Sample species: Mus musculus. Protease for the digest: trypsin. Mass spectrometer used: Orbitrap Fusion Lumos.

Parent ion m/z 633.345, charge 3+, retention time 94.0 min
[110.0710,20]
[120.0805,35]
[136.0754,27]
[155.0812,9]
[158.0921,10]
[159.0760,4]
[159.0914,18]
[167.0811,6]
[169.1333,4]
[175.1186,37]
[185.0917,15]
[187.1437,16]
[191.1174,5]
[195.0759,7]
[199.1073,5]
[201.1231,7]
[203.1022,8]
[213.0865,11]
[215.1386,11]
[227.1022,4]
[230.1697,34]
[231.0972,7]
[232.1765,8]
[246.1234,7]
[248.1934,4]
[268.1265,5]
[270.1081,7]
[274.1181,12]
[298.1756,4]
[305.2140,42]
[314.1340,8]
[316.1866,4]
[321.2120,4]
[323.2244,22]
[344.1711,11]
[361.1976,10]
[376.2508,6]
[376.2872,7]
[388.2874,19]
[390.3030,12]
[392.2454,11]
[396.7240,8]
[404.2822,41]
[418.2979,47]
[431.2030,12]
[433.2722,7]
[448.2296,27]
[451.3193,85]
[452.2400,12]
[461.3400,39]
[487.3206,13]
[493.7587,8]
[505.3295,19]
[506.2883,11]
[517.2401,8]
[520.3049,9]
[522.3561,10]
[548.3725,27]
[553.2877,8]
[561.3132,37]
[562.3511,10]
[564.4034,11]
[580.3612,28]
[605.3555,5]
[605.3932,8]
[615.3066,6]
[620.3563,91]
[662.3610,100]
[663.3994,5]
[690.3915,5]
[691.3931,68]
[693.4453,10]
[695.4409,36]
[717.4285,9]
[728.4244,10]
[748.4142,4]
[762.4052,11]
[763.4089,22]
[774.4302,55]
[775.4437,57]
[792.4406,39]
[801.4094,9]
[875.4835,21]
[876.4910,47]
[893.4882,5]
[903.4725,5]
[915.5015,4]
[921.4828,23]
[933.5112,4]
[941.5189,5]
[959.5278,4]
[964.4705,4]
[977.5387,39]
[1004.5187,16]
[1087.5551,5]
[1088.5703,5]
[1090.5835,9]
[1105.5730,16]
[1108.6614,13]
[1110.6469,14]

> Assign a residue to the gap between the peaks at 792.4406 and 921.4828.
With a residue mass of 129.0426, glutamate (E) matches the gap of 129.0422.

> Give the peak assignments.
* 175.1186 = y1
* 361.1976 = y2
* 448.2296 = y3
* 561.3132 = y4
* 662.3610 = y5
* 775.4437 = y6
* 876.4910 = y7
* 977.5387 = y8
* 404.2822 = b1
* 505.3295 = b2
* 620.3563 = b3
* 691.3931 = b4
* 792.4406 = b5
* 921.4828 = b6
* 158.0921 = y1-NH3
* 344.1711 = y2-NH3
* 431.2030 = y3-NH3
* 959.5278 = y8-H2O
* 1088.5703 = y9-H2O
* 487.3206 = b2-H2O
* 774.4302 = b5-H2O
* 903.4725 = b6-H2O
* 1004.5187 = b7-H2O
* 1105.5730 = b8-H2O
* 376.2872 = a1
* 663.3994 = a4
* 893.4882 = a6
* 185.0917 = internal-TT-H2O
* 187.1437 = internal-TI-CO
* 201.1231 = internal-IS
* 203.1022 = internal-TT
* 213.0865 = internal-TE-H2O
* 215.1386 = internal-TI
* 231.0972 = internal-TE
* 246.1234 = internal-SW-CO
* 274.1181 = internal-SW
* 298.1756 = internal-TTI-H2O
* 316.1866 = internal-TTI
* 159.0914 = immonium W
* 305.2140 = cleaved tag

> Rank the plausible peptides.
  [TMTpro]-VTDATETTITISWR (99%)

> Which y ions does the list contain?
y1, y2, y3, y4, y5, y6, y7 and y8.